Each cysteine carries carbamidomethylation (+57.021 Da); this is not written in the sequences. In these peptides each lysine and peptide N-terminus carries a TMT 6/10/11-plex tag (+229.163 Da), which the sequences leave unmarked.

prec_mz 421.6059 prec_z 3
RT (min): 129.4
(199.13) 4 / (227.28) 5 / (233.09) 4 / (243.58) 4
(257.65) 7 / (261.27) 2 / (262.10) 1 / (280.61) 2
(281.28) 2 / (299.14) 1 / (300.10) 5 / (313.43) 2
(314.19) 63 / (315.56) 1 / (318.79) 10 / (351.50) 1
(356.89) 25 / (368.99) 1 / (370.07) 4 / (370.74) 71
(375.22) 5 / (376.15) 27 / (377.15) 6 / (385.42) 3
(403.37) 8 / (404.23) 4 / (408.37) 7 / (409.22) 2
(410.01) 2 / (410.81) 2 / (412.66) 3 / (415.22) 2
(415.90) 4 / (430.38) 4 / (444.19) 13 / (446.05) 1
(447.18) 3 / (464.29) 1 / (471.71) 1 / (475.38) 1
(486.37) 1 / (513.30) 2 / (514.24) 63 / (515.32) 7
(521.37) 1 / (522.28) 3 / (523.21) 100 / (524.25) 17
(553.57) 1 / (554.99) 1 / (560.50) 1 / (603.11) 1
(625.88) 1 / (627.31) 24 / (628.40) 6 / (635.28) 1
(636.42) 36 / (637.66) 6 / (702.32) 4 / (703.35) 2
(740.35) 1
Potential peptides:
  RAGILM(+15.99)K | secure
PTMs: oxidation on M6 | Elemental formula: C50[13C]8H105N13[15N]2O13S | Precursor mass error: +1.0 ppm | Backbone bonds with an ion: 4 of 6 | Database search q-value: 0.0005 | From protein: RING-type E3 ubiquitin transferase (Mkrn1, F6QJX8) | Residues: 118-124 | Protein's organism: Mus musculus | Order not shown by the fragments: R1-G3
Annotation: 257.65: b(3)²⁺; 314.19: b(4)²⁺; 318.79: y(3)²⁺; 370.74: b(5)²⁺; 375.22: y(4)²⁺; 376.15: y(1); 377.15: y(1) iso1; 444.19: b(6)²⁺; 514.24: b(3); 515.32: b(3) iso1; 523.21: y(2); 524.25: y(2) iso1; 627.31: b(4); 628.40: b(4) iso1; 636.42: y(3)

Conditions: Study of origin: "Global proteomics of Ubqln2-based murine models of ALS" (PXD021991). The study's record names Homo sapiens and Mus musculus. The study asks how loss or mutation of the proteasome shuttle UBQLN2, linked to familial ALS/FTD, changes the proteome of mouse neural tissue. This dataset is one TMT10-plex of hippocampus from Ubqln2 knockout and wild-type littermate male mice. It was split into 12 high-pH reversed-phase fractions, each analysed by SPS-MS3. Experimental condition: material: hippocampus; tmt channels: Ubqln2 knockout and wild type littermates mixed; method: TMT10-plex SPS-MS3, Orbitrap Fusion; fraction: 7. Proteins were subjected to digestion with trypsin. Fragmentation type: CID. Fragment tolerance: 0.5 m/z.